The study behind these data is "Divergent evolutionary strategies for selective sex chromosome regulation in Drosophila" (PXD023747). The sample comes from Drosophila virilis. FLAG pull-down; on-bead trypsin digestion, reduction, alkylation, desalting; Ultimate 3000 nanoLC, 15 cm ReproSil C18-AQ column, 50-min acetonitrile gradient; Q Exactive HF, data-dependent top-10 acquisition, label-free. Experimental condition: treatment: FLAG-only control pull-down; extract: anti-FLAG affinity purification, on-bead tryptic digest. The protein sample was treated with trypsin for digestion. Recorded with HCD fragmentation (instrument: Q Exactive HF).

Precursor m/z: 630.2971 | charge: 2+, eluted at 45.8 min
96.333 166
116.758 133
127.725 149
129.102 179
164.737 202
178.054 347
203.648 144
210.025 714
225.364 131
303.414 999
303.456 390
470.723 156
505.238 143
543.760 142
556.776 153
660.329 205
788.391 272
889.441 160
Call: [Gln->pyro-Glu]-QTASTQEDQLR
Match probability: 0.90
PTMs: cyclisation to pyroglutamate on the N-terminus | Elemental formula: C50H82N16O22 | Calculated monoisotopic mass: 1258.5790 Da | Matched intensity: 13% | From protein: Exosome complex component 10 homolog (Dvir\GJ23053, B4M173) | Observed mass: 1258.580 Da | Order not fixed by the main ion series: Q1-S4, E7-R11
Fragment ions: 788.391: y6, 660.329: y5, 889.441: y7